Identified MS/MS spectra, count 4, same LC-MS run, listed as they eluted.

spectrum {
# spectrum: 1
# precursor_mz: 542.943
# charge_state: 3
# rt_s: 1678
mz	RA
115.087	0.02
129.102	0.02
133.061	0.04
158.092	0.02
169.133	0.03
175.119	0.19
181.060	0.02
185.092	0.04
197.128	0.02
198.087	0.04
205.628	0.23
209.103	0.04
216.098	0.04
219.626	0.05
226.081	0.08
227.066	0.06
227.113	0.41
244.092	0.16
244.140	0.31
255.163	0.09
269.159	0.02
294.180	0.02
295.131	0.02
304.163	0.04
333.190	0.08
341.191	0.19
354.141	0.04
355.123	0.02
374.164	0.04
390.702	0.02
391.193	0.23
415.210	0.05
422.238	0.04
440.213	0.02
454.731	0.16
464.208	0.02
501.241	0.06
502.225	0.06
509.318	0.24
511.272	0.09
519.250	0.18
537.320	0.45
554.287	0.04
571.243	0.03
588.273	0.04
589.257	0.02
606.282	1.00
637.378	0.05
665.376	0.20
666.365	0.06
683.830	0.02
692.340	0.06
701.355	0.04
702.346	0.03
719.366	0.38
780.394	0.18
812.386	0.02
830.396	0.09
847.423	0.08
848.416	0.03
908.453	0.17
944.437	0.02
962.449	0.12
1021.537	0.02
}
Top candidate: SRPPVQDQLSQSER
How sure: firm
Bonds covered: 12 of 13
Species: Homo sapiens
Interpreted peaks:
y5+ 606.282
b2-NH3+ 227.113
y6+ 719.366
b2+ 244.140
y3+ 391.193
b6+ 665.376
y1+ 175.119
b3+ 341.191
y4+ 519.250
b7+ 780.394
b8+ 908.453
int. QD 244.092
b8++ 454.731
y8+ 962.449
b9++ 511.272
y7-NH3+ 830.396
y7+ 847.423
b6++ 333.190
y12++ 692.340
y4-NH3+ 502.225
y4-H2O+ 501.241
a6+ 637.378
y7-H2O++ 415.210
b4++ 219.626
y3-NH3+ 374.164
y5-H2O+ 588.273
int. PPVQ 422.238
y6-H2O+ 701.355
int. SQ 216.098
int. SQ-H2O 198.087
y2+ 304.163
int. PV-CO 169.133
y6-NH3+ 702.346
b9+ 1021.537
int. PPV 294.180
b7++ 390.702
b5++ 269.159
y12-NH3++ 683.830
y5-NH3+ 589.257
int. PV 197.128
y8-H2O+ 944.437
int. PVQD 440.213
y5-NH3++ 295.131
y1-NH3+ 158.092

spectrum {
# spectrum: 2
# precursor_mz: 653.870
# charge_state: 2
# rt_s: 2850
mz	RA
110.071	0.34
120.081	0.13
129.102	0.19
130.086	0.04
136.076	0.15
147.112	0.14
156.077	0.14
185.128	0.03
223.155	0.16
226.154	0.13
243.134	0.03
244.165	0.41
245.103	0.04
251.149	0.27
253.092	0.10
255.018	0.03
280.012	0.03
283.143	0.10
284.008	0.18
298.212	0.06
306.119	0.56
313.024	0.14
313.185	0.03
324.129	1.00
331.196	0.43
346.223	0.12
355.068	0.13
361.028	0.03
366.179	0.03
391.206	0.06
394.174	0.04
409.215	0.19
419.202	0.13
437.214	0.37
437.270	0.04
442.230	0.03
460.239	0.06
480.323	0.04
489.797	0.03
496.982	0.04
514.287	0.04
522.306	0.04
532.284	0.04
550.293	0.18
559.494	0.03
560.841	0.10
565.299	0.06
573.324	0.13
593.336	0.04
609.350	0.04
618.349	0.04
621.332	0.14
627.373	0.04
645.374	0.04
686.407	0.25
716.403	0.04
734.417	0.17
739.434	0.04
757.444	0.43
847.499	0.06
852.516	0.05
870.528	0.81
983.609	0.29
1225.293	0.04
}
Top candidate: ADHLLALLESPK
How sure: firm
Bonds covered: 11 of 11
Species: Homo sapiens
Interpreted peaks:
b3+ 324.129
y8+ 870.528
b3-H2O+ 306.119
y7+ 757.444
y3+ 331.196
y2+ 244.165
b4+ 437.214
Imm-H 110.071
y9+ 983.609
int. HL 251.149
y6+ 686.407
a4+ 409.215
y1-H2O+ 129.102
b5+ 550.293
b7+ 734.417
int. HL-CO 223.155
b6+ 621.332
y1+ 147.112
y2-H2O+ 226.154
b4-H2O+ 419.202
y5+ 573.324
y10++ 560.841
int. DH 253.092
y4+ 460.239
b8+ 847.499
int. LLA 298.212
y8-H2O+ 852.516
y1-NH3+ 130.086
y7-H2O+ 739.434
a5+ 522.306
a6+ 593.336
b7-H2O+ 716.403
y11++ 618.349
y11-H2O++ 609.350
y3-H2O+ 313.185
y4-H2O+ 442.230
int. LA 185.128
int. DHL 366.179
int. LE 243.134

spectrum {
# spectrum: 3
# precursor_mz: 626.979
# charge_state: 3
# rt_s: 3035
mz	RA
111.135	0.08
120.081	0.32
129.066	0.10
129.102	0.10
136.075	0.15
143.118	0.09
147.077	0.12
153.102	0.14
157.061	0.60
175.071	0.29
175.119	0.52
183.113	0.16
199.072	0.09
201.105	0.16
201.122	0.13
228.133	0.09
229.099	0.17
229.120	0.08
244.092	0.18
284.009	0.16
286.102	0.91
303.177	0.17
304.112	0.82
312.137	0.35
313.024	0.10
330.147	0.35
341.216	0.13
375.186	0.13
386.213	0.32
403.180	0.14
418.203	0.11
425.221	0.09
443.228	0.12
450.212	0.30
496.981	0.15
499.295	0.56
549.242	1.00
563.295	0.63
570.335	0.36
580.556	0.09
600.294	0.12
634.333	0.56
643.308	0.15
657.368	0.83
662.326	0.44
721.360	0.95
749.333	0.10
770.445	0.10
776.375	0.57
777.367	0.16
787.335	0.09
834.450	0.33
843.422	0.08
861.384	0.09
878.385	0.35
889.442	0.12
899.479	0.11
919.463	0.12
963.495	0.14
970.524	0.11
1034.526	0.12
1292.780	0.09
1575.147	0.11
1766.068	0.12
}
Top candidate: SSEVPMTLAELSALM(ox)QR
How sure: firm
Bonds covered: 12 of 16
Species: Homo sapiens
Interpreted peaks:
y6+ 721.360
b3-H2O+ 286.102
y6-CH4SO+ 657.368
b3+ 304.112
y4+ 563.295
b2-H2O+ 157.061
y5+ 634.333
y4-CH4SO+ 499.295
y1+ 175.119
y5-CH4SO+ 570.335
int. PMT 330.147
int. PMT-H2O 312.137
y7+ 834.450
y3-CH4SO+ 386.213
y3+ 450.212
b2+ 175.071
y2+ 303.177
int. PMTLAE 643.308
y8+ 963.495
b4+ 403.180
a4+ 375.186
a2+ 147.077
y9+ 1034.526
int. PMTL 443.228
y9-CH4SO+ 970.524
y7-CH4SO+ 770.445

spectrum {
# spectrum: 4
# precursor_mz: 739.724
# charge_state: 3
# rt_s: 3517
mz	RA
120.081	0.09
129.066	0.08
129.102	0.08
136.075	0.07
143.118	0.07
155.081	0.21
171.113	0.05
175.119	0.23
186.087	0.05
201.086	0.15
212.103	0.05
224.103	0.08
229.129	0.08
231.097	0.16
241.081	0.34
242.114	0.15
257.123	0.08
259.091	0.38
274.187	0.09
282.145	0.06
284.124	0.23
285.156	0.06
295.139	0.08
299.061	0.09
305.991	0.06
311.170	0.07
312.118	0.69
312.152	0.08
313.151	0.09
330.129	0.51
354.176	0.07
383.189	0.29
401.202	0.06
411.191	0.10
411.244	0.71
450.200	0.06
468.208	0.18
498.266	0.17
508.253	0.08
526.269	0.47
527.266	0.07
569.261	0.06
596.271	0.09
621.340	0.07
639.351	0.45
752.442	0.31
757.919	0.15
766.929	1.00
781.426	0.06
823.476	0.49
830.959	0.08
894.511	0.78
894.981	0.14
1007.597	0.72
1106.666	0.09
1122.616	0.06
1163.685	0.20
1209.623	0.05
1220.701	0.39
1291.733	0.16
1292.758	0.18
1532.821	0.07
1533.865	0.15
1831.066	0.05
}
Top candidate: EEAVGAGAPGSAGGVLAALLDHVR
How sure: firm
Bonds covered: 18 of 23
Species: Homo sapiens
Interpreted peaks:
y16++ 766.929
y8+ 894.511
y9+ 1007.597
y3+ 411.244
b3-H2O+ 312.118
b3+ 330.129
y7+ 823.476
y4+ 526.269
y5+ 639.351
y12+ 1220.701
b2+ 259.091
b2-H2O+ 241.081
y6+ 752.442
y1+ 175.119
int. PG 155.081
y11+ 1163.685
b5-H2O+ 468.208
a2+ 231.097
y13+ 1291.733
y16-H2O++ 757.919
int. PGS 242.114
int. EA 201.086
y20++ 894.981
b4-H2O+ 411.191
y2+ 274.187
y10+ 1106.666
int. APGS 313.151
b7-H2O+ 596.271
int. GA 129.066
int. GAGA 257.123
y18++ 830.959
int. PGS-H2O 224.103
int. AV-CO 143.118
y5-H2O+ 621.340
int. VGAG 285.156
int. GAG 186.087
int. AV 171.113

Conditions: Derived from Homo sapiens. Peptide fragmentation: HCD.